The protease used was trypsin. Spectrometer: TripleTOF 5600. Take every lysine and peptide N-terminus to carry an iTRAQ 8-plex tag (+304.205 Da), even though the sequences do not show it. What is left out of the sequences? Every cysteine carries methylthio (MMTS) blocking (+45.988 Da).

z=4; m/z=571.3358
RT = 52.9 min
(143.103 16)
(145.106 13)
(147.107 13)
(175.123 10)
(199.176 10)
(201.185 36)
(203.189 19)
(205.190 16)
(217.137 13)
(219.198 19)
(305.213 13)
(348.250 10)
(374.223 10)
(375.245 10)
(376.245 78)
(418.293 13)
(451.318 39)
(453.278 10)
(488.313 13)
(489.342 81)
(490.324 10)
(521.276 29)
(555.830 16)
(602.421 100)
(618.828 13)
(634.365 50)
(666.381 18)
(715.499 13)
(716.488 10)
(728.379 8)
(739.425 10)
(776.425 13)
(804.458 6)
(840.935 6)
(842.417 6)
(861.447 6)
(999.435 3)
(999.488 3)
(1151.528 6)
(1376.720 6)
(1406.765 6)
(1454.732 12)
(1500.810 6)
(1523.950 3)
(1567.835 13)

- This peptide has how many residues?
  Residue count: 15.

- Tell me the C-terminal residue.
  The residue is lysine (K).

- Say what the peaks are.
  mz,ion
451.318,y1 +K
555.830,y7^2
1454.732,y10 +DND
1567.835,y11 +L
376.245,b1 +A
489.342,b2 +I
602.421,b3 +L
715.499,b4 +I
1500.810,b11
348.250,a1
305.213,tag ion

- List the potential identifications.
  AILILDNDGDRLFAK
Est. probability: 99%
Next best: n/a

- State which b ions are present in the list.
  b1, b2, b3, b4 and b11.

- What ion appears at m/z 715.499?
  mz=715.499; ion=b4; description=the first 4 residues (AILI), charge 1+

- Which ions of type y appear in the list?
  y1, y7, y10 and y11.